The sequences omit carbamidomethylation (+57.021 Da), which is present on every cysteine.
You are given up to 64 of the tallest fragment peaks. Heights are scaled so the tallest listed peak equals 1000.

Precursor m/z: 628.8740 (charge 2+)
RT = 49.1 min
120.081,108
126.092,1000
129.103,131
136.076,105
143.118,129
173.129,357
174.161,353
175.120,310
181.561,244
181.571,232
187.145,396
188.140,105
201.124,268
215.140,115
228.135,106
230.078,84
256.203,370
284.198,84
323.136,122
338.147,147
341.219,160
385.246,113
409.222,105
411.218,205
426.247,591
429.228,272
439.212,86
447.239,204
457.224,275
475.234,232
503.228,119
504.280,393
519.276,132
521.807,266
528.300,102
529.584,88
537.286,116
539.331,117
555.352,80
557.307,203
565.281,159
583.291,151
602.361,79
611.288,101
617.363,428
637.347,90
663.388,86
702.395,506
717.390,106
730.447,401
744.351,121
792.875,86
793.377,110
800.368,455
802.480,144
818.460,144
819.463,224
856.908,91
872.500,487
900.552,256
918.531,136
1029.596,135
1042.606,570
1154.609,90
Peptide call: TIK[Acetyl]K[Acetyl]YIPGPR
ID confidence: 90%
Other candidates: none close
Chemical formula: C59H97N15O15; Precursor mass error: +3.6 ppm; Intensity explained: 41%; Bonds covered: 6 of 9; Organism: Saccharomyces cerevisiae; Neutral mass: 1255.733 Da; Stretches of unproven order: T1-I2, P7-P9
Fragment annotation:
126.092: imm K(ac)-NH3
426.247: y4
1042.606: y8
702.395: y6
872.500: y7
617.363: IK[Acetyl]K[Acetyl]Y internal
187.145: a2
504.280: K[Acetyl]K[Acetyl]Y internal
175.120: y1
521.807: y8²⁺
143.118: imm K(ac)
539.331: y5
215.140: b2
385.246: b3
136.076: imm Y
409.222: y4-NH3
555.352: b4

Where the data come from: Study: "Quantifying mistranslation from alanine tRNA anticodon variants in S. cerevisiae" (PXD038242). The sample is from Saccharomyces cerevisiae. The sample: material: cells; medium: medium lacking leucine and uracil. Cleaved with trypsin. The fragmentation method was HCD, and the measurements were made on Orbitrap Eclipse.